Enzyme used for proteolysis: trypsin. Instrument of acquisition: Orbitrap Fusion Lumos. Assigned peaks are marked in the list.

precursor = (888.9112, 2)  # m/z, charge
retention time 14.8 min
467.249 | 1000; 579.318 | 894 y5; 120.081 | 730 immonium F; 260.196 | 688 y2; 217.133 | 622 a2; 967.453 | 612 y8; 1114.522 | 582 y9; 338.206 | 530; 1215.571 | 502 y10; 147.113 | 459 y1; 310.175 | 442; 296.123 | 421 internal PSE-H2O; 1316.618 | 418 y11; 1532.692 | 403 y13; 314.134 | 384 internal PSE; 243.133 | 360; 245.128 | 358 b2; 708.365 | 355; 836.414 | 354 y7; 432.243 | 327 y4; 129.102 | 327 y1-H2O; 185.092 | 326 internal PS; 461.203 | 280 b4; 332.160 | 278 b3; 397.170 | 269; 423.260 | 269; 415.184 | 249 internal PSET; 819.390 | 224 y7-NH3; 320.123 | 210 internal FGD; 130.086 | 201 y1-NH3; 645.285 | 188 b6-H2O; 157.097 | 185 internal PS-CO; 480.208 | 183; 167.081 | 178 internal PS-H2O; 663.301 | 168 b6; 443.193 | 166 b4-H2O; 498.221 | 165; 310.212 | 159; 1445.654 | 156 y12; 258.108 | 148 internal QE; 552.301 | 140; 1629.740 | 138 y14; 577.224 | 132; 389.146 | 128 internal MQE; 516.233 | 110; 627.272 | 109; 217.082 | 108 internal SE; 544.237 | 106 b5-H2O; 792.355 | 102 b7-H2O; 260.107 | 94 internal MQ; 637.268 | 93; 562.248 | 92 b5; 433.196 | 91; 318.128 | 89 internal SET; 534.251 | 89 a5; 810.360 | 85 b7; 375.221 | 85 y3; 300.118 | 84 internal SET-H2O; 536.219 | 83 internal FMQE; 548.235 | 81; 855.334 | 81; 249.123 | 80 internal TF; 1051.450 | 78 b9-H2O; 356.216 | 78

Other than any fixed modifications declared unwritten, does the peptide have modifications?
No modifications to list.

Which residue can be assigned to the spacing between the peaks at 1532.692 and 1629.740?
With a residue mass of 97.053, proline (P) matches the gap of 97.048.

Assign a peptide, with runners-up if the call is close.
FPSETTFMQEFGDLK (confident)

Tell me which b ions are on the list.
b2, b3, b4, b5, b6 and b7.